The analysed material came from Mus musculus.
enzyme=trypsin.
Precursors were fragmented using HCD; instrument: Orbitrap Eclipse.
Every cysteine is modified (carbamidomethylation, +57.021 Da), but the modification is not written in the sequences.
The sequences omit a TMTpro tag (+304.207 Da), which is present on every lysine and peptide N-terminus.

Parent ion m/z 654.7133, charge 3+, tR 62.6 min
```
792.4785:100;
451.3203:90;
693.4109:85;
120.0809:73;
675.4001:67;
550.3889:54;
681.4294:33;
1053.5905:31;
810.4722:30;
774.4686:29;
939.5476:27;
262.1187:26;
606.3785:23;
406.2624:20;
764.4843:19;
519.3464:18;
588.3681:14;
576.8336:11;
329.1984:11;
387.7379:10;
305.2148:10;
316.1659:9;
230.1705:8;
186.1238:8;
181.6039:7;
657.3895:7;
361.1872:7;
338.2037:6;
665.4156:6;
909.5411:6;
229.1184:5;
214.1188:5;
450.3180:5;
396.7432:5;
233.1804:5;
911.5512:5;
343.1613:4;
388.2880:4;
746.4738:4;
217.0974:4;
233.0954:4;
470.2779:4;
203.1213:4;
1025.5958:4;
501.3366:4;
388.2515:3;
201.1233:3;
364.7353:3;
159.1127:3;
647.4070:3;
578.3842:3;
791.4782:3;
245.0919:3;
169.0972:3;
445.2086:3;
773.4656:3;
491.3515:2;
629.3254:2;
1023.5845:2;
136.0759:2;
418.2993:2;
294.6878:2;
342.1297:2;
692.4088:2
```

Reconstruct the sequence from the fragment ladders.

Precursor neutral mass is 1961.118 Da (m/z 654.7133, charge state 3+).

y ladder as read from the C-terminus, with water plus a proton (19.018) as the base:
y1 451.3203: +432.3025 = K(+304.21)
y2 550.3889: +99.0686 = V
y3 681.4294: +131.0405 = M
y4 810.4722: +129.0428 = E
y5 909.5411: +99.0689 = V
y6 1023.5845: +114.0434 = N
From the end of the y ladder to the whole peptide (MH+): 938.54 = a stretch that the mass alone does not identify

From the N-terminus, the b series, with one proton (1.007) as its origin:
b1 406.2624: +405.2551 = T with the terminal +304.21
b2 519.3464: +113.0840 = L/I
b3 606.3785: +87.0321 = S
b4 693.4109: +87.0324 = S
b5 792.4785: +99.0676 = V
b6 939.5476: +147.0691 = F
b7 1053.5905: +114.0429 = N

Peptide matched to the spectrum: TLSSVFNVEMVK, computed mass 1961.115 Da. The mass differences alone cannot distinguish L from I.

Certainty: 99%
Identified fragments: 451.3203 y1, 550.3889 y2, 681.4294 y3, 810.4722 y4, 909.5411 y5, 1023.5845 y6, 406.2624 b1, 519.3464 b2, 606.3785 b3, 693.4109 b4, 792.4785 b5, 939.5476 b6, 1053.5905 b7, 501.3366 b2-18, 588.3681 b3-18, 675.4001 b4-18, 774.4686 b5-18, 491.3515 a2, 578.3842 a3, 665.4156 a4, 764.4843 a5, 911.5512 a6, 1025.5958 a7, 186.1238 int(NV-28), 201.1233 int(LS), 214.1188 int(NV), 229.1184 int(VE), 262.1187 int(FN), 343.1613 int(NVE), 361.1872 int(VFN), 120.0809 Imm-F, 305.2148 intact tag